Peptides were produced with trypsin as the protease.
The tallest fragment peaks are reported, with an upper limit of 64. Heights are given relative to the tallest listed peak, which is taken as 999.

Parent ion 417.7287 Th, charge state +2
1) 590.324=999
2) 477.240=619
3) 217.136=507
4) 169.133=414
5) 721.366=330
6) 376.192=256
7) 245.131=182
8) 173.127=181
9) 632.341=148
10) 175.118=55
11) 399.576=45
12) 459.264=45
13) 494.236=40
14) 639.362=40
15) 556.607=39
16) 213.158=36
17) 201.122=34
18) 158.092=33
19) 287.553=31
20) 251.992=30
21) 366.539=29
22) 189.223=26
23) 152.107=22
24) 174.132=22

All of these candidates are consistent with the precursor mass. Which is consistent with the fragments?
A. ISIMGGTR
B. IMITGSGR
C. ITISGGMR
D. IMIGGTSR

Option: B; peptide: IMITGSGR. Series b and y, matched ions: 3 for A, 7 for B, 2 for C and 5 for D.

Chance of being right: 99%
Annotation:
158.092: y1-NH3
175.118: y1
217.136: a2
245.131: b2
376.192: y4
459.264: b4
477.240: y5
590.324: y6
721.366: y7